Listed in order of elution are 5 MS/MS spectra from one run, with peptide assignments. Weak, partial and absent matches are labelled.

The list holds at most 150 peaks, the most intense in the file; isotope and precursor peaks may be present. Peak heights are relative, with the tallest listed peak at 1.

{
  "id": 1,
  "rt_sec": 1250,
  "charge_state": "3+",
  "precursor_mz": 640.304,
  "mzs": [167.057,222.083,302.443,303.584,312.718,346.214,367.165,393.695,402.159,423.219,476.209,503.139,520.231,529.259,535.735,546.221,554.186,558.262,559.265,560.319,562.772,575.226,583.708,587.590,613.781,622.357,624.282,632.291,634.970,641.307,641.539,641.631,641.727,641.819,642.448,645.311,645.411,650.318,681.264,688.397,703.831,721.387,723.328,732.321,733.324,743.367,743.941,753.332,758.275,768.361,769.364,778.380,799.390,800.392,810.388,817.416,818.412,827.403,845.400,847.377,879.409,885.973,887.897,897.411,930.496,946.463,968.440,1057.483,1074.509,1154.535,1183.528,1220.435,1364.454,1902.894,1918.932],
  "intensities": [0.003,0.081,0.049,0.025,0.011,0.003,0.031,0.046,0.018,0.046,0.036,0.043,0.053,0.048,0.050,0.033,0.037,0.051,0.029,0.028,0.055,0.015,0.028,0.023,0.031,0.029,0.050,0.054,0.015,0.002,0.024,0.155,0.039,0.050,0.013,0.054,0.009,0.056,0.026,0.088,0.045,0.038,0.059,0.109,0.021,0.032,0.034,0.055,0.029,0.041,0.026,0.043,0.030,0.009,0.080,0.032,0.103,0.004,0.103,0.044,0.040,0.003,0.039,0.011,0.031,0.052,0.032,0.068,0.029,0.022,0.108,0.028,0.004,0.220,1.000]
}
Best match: KW[+31.9898]EQQLQEEQEQKR
Conf.: 35%
Labelled peaks: y_4+ (560.319) | y_6+ (817.416) | y_7+ (946.463) | y_8+ (1074.509) | b_3+ (476.209) | b_5+ (732.321) | b_6+ (845.400) | b_6++ (423.219) | y_6-H2O+ (799.390) | y_8-NH3+ (1057.483) | y_8-NH3++ (529.259) | y_12-NH3++ (778.380) | b_6-H2O+ (827.403) | b_5+ isotope (733.324) | y_6-H2O+ isotope (800.392)

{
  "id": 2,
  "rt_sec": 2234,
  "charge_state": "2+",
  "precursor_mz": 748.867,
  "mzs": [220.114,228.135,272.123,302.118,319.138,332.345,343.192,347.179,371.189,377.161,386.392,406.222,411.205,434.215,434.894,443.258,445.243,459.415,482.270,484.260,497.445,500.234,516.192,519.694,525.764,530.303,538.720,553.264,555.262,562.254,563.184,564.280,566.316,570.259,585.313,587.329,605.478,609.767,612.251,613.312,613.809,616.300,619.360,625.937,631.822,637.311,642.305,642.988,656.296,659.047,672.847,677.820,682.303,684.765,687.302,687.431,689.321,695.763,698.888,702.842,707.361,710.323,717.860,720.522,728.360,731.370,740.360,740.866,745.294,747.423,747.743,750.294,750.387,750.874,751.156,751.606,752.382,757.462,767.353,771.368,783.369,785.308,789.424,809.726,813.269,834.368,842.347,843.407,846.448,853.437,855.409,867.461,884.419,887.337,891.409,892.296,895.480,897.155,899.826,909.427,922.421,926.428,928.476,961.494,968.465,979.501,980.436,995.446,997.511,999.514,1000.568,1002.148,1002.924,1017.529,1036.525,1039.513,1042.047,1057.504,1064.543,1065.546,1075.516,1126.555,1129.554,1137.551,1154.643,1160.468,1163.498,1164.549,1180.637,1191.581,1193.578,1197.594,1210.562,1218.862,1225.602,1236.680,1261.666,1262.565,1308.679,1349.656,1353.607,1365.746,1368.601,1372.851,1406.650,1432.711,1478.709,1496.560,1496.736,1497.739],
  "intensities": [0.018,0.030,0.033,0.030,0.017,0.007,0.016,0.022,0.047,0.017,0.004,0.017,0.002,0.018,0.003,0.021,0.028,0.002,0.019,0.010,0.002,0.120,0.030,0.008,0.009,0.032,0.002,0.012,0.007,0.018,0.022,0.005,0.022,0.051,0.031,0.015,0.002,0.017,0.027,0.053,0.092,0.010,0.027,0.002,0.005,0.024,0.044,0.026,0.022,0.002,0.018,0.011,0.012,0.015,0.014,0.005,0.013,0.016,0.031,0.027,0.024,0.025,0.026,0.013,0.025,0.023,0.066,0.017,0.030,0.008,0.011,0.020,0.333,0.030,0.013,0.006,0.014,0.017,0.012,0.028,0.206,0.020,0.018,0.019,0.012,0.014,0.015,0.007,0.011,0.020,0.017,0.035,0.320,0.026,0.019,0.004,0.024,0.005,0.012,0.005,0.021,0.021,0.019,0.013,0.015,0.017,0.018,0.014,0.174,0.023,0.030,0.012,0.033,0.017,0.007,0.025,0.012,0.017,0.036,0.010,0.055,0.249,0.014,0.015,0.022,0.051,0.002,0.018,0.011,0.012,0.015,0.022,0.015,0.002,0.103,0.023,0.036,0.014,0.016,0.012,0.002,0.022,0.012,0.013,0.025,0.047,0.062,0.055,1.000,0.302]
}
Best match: DGVVEITGK[+27.9949]HEER
Conf.: 90%
Mods: formylation on K9
Calculated monoisotopic mass: 1495.7267 Da
Explained intensity: 51%
Cleavages seen: 8 of 12
Labelled peaks: y_4+ (570.259) | y_6+ (783.369) | y_7+ (884.419) | y_8+ (997.511) | y_9+ (1126.555) | y_10+ (1225.602) | b_3+ (272.123) | b_4+ (371.189) | b_5+ (500.234) | b_6+ (613.312) | b_10+ (1064.543) | b_11+ (1193.578) | y_8-H2O+ (979.501) | y_9-NH3++ (555.262) | precursor-NH3++ (740.360) | precursor+ (1496.736) | precursor-NH3++ isotope (740.866) | b_10+ isotope (1065.546) | precursor+ isotope (1497.739)

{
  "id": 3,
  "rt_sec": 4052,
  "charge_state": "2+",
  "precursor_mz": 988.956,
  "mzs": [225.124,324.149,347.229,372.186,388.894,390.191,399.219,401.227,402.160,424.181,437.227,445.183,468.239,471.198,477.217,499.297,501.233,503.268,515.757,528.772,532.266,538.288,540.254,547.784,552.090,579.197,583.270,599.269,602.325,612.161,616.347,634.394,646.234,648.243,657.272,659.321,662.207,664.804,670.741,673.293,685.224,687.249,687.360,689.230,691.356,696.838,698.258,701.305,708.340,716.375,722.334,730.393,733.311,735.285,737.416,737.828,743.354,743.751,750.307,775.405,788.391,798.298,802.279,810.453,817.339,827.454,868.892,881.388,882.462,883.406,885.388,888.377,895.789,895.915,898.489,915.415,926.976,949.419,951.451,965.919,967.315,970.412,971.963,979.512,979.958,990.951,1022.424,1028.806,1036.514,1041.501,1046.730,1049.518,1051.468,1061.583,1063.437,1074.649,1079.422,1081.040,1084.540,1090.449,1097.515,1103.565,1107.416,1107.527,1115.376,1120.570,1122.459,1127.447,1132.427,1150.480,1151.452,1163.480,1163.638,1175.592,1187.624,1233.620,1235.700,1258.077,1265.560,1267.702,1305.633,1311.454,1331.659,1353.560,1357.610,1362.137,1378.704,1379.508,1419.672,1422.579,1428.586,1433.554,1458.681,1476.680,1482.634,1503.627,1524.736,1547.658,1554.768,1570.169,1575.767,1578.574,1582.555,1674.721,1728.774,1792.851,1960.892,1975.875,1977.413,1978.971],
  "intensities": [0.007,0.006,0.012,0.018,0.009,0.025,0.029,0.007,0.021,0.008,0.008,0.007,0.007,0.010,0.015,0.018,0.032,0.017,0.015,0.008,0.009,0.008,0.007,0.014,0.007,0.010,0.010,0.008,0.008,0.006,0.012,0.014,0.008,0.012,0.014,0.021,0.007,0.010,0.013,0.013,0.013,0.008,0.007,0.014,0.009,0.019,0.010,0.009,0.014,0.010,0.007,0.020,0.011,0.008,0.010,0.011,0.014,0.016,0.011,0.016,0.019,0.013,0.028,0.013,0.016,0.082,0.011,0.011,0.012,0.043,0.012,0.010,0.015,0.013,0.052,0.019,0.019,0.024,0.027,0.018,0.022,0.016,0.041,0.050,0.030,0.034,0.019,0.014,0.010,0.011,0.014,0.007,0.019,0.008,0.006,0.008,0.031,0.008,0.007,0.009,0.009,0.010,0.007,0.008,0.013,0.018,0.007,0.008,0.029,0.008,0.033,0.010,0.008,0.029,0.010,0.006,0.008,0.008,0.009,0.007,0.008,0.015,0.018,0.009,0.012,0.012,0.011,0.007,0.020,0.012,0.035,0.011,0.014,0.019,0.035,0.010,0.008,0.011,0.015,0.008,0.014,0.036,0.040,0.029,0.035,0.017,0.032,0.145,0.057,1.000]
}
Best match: none found

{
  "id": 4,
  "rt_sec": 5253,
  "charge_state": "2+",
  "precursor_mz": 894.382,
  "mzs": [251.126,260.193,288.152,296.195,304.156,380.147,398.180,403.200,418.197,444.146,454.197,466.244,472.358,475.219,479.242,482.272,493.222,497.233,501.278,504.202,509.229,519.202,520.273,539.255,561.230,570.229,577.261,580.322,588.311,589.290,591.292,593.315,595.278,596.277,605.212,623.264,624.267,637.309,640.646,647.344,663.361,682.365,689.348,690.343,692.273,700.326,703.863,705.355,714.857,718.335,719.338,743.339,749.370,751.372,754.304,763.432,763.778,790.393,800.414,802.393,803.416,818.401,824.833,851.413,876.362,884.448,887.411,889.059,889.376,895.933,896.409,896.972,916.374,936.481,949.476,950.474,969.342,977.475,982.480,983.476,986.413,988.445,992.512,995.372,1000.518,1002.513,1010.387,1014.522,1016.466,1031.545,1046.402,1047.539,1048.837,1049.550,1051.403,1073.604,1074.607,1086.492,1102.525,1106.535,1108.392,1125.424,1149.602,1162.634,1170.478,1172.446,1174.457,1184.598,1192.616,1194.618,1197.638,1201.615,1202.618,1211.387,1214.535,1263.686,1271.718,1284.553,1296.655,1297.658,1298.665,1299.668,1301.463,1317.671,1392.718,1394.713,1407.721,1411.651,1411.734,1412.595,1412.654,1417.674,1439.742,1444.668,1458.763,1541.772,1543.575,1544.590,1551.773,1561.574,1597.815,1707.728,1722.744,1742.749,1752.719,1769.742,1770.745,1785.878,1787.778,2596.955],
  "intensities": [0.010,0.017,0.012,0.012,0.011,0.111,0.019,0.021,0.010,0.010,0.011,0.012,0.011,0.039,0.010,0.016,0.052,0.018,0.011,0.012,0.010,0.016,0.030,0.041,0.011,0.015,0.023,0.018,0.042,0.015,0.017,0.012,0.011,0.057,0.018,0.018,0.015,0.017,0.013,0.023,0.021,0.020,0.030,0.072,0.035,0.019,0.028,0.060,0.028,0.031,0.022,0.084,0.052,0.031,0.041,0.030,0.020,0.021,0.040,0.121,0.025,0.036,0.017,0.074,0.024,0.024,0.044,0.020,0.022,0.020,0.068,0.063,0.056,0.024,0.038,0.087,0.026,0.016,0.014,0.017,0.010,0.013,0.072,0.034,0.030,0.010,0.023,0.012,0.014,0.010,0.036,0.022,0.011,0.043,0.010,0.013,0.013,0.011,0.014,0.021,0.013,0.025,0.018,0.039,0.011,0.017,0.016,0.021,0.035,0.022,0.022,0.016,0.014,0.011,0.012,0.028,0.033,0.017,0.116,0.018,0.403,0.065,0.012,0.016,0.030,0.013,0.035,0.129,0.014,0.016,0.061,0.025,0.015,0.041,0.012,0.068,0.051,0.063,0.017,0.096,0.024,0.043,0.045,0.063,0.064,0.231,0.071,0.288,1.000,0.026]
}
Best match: LISWYDNEFGYSNR + an aluminium ion in place of three protons (+23.958 Da) (site open)
Conf.: 40%
Labelled peaks: y_4+ (539.255) | y_5+ (596.277) | y_6+ (743.339) | y_8+ (986.413) | y_9+ (1125.424) | y_12+ (1561.574) | b_5+ (663.361) | b_7+ (916.374) | b_11+ (1412.595) | y_9-NH3+ (1108.392) | y_12-H2O+ (1543.575) | y_12-NH3+ (1544.590) | b_3-H2O+ (296.195) | b_4-H2O+ (482.272) | b_9-H2O+ (1174.457)

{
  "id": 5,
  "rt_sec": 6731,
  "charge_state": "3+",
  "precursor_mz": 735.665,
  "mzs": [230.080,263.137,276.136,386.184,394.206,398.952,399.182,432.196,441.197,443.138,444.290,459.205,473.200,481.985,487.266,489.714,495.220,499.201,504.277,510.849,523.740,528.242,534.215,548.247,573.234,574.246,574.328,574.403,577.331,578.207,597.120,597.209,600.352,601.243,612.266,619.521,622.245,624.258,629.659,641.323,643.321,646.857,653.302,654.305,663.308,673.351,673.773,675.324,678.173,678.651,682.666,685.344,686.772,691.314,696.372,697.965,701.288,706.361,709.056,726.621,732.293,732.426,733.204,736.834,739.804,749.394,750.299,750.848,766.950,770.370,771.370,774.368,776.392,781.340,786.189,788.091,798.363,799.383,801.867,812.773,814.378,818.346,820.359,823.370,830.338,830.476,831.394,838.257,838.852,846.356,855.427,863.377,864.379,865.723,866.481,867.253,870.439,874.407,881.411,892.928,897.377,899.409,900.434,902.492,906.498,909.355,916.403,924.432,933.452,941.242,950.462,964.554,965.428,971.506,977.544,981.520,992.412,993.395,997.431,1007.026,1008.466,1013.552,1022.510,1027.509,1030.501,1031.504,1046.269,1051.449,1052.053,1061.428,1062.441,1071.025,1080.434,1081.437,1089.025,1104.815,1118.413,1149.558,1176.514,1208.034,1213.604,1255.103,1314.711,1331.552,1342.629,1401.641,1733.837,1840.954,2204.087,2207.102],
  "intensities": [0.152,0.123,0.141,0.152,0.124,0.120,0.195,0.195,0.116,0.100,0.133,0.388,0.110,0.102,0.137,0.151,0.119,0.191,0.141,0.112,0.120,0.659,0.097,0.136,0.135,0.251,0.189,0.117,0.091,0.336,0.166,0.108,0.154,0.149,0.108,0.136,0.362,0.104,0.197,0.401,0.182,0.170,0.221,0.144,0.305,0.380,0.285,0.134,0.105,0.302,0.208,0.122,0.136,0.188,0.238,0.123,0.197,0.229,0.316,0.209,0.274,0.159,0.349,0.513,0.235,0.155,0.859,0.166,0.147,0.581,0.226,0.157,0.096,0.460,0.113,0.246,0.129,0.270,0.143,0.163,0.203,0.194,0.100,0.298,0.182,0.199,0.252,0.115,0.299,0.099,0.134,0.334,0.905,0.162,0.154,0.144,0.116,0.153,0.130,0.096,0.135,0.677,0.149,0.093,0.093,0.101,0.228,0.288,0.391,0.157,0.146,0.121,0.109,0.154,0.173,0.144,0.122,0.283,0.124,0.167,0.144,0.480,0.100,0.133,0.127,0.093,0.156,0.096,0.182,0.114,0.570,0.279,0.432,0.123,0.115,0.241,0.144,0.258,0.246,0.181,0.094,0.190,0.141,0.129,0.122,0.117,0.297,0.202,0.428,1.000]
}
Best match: TDLEM[+31.9898]QIESLNEELAYM[+15.9949]K
Conf.: 40%
Labelled peaks: y_4+ (528.242) | y_5+ (641.323) | y_6+ (770.370) | y_7+ (899.409) | y_11+ (1342.629) | b_4+ (459.205) | b_5+ (622.245) | b_6+ (750.299) | b_7+ (863.377) | b_8+ (992.412) | y_2-H2O+ (276.136) | y_5-CH4SO+ (577.331) | y_7-H2O+ (881.411) | y_11-NH3++ (663.308) | b_4-H2O+ (441.197) | b_6-H2O+ (732.293) | b_7-NH3+ (846.356) | b_9-H2O+ (1061.428) | b_9-NH3+ (1062.441) | int(LAYM[+15.9949]) (495.220) | int(LEM[+31.9898]Q) (534.215) | y_6+ isotope (771.370)

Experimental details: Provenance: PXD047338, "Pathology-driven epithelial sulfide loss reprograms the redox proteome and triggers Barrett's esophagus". This sample is of Homo sapiens origin. Conditions of this sample: material: esophageal biopsy. The peptides come from proteins digested with trypsin. The peptides were measured on timsTOF Pro 2.